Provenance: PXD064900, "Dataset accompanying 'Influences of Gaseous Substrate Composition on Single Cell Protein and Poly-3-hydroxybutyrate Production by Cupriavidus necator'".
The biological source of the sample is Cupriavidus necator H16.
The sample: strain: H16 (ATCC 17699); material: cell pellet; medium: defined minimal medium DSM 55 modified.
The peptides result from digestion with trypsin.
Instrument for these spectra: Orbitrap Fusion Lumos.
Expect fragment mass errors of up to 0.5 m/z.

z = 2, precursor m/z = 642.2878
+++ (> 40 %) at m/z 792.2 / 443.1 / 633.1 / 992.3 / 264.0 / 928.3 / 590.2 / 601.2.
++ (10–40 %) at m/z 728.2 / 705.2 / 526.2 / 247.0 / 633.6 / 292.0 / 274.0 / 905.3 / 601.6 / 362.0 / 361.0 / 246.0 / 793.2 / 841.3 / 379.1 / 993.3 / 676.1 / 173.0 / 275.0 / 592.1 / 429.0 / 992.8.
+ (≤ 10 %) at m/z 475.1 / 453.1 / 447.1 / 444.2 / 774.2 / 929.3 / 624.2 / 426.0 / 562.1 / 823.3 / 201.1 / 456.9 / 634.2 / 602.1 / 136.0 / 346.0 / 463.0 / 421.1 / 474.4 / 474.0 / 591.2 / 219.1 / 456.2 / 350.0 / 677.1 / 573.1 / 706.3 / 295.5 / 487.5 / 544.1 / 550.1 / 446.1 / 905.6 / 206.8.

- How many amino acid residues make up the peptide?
  The peptide is 11 residues long.

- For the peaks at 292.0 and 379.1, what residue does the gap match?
  Taking the difference yields 87.1, in agreement with serine (S), residue mass 87.0.

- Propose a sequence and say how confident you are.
  QYSLSDM(+15.99)PNGR
Assignment confidence: 99%
Alternative assignments: nothing close

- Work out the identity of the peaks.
  136.0 -> imm Y; 264.0 -> a2; 274.0 -> b2-H2O; 292.0 -> b2; 295.5 -> y5²⁺; 346.0 -> y3; 361.0 -> b3-H2O; 362.0 -> b3-NH3; 379.1 -> b3; 443.1 -> y4; 444.2 -> y4+i; 453.1 -> y8²⁺; 474.0 -> b4-H2O; 475.1 -> b4-NH3; 562.1 -> b5-NH3; 573.1 -> y5-NH3; 590.2 -> y5; 591.2 -> y5+i; 633.1 -> precursor-H2O²⁺; 705.2 -> y6; 706.3 -> y6+i; 774.2 -> y7-H2O; 792.2 -> y7; 793.2 -> y7+i; 823.3 -> b7-H2O; 841.3 -> b7; 905.3 -> y8; 992.3 -> y9

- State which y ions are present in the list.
  y3, y4, y5, y6, y7, y8 and y9.

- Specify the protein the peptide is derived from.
  Flavohemoprotein (hmp, P39662), residues 207 to 217.

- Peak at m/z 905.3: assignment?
  m/z 905.3 corresponds to y8, i.e. the last 8 residues (LSDMPNGR), charge 1+.